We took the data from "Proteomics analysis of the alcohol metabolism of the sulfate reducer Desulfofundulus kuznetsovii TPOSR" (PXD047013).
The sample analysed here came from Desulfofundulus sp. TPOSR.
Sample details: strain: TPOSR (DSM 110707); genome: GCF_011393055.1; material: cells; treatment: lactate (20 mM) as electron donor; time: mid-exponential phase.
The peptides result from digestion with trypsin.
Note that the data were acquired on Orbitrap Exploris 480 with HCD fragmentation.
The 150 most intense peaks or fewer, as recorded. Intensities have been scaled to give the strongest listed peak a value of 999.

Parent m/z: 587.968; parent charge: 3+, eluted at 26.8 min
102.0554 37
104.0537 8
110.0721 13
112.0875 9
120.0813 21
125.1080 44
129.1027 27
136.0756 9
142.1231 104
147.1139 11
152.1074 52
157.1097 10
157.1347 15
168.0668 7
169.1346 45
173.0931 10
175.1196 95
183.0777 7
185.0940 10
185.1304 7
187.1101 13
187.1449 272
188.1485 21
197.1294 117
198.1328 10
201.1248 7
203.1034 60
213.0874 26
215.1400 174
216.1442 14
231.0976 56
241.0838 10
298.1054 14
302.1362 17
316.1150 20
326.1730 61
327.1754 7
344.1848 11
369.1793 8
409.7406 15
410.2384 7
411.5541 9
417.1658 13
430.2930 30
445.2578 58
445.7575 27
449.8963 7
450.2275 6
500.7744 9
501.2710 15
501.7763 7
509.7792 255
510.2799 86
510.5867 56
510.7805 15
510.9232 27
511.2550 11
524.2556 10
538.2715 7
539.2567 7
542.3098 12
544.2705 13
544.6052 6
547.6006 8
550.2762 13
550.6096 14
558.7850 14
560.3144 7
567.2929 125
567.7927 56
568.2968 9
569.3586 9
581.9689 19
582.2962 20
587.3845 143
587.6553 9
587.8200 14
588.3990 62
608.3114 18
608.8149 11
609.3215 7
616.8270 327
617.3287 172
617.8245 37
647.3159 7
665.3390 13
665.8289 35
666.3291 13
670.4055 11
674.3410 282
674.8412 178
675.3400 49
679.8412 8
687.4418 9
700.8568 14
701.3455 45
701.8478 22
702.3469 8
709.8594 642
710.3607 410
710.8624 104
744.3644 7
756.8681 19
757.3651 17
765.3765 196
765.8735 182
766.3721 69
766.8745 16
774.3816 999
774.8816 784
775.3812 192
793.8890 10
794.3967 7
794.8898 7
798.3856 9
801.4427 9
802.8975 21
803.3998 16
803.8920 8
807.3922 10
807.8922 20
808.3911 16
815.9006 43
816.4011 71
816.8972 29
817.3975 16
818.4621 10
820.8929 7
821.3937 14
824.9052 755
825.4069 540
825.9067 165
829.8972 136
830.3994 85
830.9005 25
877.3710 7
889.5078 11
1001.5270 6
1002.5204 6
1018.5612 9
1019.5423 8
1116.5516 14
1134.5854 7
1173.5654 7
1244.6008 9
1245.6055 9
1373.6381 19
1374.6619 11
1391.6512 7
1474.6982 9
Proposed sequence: LTEADVDEAMKEVRR, 99%
Share of listed intensity explained: 86%; Backbone bonds with an ion: 11 of 14; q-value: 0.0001; Residues the ladder does not order: M10-E12, V13-R14
Peak labels: 102.0554 is imm(E) | 104.0537 is imm(M) | 112.0875 is imm(R-NH3) | 157.1097 is y1-H2O | 175.1196 is y1 | 187.1449 is a2 | 188.1485 is a2 iso1 | 197.1294 is b2-H2O | 198.1328 is b2-H2O iso1 | 203.1034 is internal TE-CO | 213.0874 is internal TE-H2O | 215.1400 is b2 | 216.1442 is b2 iso1 | 231.0976 is internal TE | 298.1054 is internal EAD-H2O | 302.1362 is internal TEA | 316.1150 is internal EAD | 326.1730 is b3-H2O | 327.1754 is b3-H2O iso1 | 344.1848 is b3 | 409.7406 is y6++ | 410.2384 is y6++ iso1 | 417.1658 is internal TEAD | 430.2930 is y3 | 445.2578 is y7++ | 445.7575 is y7++ iso1 | 500.7744 is y8-H2O++ | 501.2710 is y8-NH3++ | 501.7763 is y8-NH3++ iso1 | 509.7792 is y8++ | 510.2799 is y8++ iso1 | 510.7805 is y8++ iso2 | 542.3098 is y4-NH3 | 550.2762 is y14+++ | 550.6096 is y14+++ iso1 | 558.7850 is y9-NH3++ | 567.2929 is y9++ | 567.7927 is y9++ iso1 | 568.2968 is y9++ iso2 | 581.9689 is parent-H2O+++ | 582.2962 is parent-NH3+++ | 608.3114 is y10-NH3++ | 608.8149 is y10-NH3++ iso1 | 609.3215 is y10-NH3++ iso2 | 616.8270 is y10++ | 617.3287 is y10++ iso1 | 617.8245 is y10++ iso2 | 665.3390 is y11-H2O++ | 665.8289 is y11-NH3++ | 666.3291 is y11-NH3++ iso1 | 670.4055 is y5-NH3 | 674.3410 is y11++ | 674.8412 is y11++ iso1 | 675.3400 is y11++ iso2 | 700.8568 is y12-H2O++ | 701.3455 is y12-NH3++ | 701.8478 is y12-NH3++ iso1 | 702.3469 is y12-NH3++ iso2 | 709.8594 is y12++ | 710.3607 is y12++ iso1 | 710.8624 is y12++ iso2 | 765.3765 is y13-H2O++ | 765.8735 is y13-H2O++ iso1 | 766.3721 is y13-H2O++ iso2 | 766.8745 is y13-H2O++ iso3 | 774.3816 is y13++ | 774.8816 is y13++ iso1 | 775.3812 is y13++ iso2 | 801.4427 is y6-NH3 | 815.9006 is y14-H2O++ | 816.4011 is y14-H2O++ iso1 | 816.8972 is y14-H2O++ iso2 | 817.3975 is y14-H2O++ iso3 | 824.9052 is y14++ | 825.4069 is y14++ iso1 | 825.9067 is y14++ iso2 | 889.5078 is y7 | 1001.5270 is y8-NH3 | 1116.5516 is y9-NH3